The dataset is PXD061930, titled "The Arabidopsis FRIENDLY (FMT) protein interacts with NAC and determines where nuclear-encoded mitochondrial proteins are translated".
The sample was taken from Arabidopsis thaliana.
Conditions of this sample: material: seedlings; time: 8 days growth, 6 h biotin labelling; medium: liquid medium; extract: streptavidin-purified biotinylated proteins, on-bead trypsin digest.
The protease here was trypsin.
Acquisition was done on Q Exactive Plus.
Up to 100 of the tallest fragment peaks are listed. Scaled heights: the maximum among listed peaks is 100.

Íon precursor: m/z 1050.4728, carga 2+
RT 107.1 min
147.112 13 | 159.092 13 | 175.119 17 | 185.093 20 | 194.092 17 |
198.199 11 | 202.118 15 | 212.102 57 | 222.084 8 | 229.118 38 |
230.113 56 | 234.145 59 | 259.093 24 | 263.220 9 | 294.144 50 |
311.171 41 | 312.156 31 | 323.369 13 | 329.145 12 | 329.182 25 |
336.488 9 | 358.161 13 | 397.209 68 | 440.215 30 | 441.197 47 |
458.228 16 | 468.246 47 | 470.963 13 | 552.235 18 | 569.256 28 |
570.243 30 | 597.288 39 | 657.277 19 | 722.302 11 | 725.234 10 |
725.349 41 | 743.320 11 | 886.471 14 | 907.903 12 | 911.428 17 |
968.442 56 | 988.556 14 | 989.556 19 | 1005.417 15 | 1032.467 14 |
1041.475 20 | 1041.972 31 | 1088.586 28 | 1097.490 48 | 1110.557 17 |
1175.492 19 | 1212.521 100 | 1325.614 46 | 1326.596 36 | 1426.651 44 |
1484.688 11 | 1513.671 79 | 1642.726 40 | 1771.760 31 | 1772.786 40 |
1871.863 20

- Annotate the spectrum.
  y1 at 147.11 | imm W at 159.09 | a2 at 202.12 | b2-18 at 212.10 | int(VE) at 229.12 | b2 at 230.11 | y2 at 234.15 | int(EE) at 259.09 | b3-18 at 311.17 | b3-17 at 312.16 | int(QEA) at 329.15 | b3 at 329.18 | int(VEE) at 358.16 | y3 at 397.21 | b4-18 at 440.22 | b4-17 at 441.20 | b4 at 458.23 | y4 at 468.25 | b5-18 at 569.26 | b5-17 at 570.24 | y5 at 597.29 | b6-17 at 657.28 | y6 at 725.35 | y7 at 911.43 | y8 at 968.44 | p-18^2+ at 1041.48 | p-17^2+ at 1041.97 | y9 at 1097.49 | y10 at 1212.52 | y11 at 1325.61 | y12 at 1426.65 | y13 at 1513.67 | y14 at 1642.73 | y15 at 1771.76

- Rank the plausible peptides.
    QTVEESTLDEGWQEAYSK - secure, 99%

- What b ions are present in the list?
  b2, b3 and b4.

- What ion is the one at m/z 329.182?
  The peak at m/z 329.182 comes from b3, that is, the first 3 residues (QTV), charge 1+.